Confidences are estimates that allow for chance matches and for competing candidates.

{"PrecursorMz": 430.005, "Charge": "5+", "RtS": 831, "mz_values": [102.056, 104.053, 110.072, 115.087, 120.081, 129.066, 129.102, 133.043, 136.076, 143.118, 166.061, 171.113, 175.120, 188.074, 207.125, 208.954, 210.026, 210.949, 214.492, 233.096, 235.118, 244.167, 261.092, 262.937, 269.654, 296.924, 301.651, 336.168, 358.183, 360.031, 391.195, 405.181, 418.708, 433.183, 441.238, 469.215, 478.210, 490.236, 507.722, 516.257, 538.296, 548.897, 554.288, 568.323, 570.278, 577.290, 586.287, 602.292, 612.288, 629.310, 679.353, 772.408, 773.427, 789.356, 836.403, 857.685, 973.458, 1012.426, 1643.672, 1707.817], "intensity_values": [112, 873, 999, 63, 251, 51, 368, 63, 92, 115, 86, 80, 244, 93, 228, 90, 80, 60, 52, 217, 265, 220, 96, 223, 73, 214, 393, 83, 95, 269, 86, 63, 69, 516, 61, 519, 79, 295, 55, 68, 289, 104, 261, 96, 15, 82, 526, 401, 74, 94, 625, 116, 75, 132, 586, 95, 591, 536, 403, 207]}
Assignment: MESNRPLM[Oxidation]PTHPHPNM[Oxidation]PK
Reliability: 0.80
Competing matches: M[Oxidation]ESNRPLMPTHPHPNM[Oxidation]PK, probability 0.10
Protein match: Hemerythrin hhe cation binding subfamily protein (ACA1_272250, L8HFD2)
Protein's organism: Acanthamoeba castellanii
Identified fragments for the leading candidate: 244.167 is y2, 391.195 is y3, 602.292 is y5, 301.651 is y5++, 836.403 is y7, 418.708 is y7++, 973.458 is y8, 586.287 is y10++, 629.310 is y16+++, 261.092 is b2, 129.102 is y1-H2O, 538.296 is y5-CH4SO, 269.654 is y5-CH4SO++, 772.408 is y7-CH4SO, 554.288 is y10-CH4SO++, 577.290 is y10-H2O++, 233.096 is a2, 336.168 is int(PTH), 358.183 is int(SNR), 570.278 is int(PTHPH), 102.056 is Imm-E, 104.053 is Imm-M, 110.072 is Imm-H

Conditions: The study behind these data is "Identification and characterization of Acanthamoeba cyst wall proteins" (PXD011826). The specimen is from Acanthamoeba castellanii str. Neff. Conditions of this sample: strain: Neff; material: purified mature cyst walls. Protease for the digest: trypsin.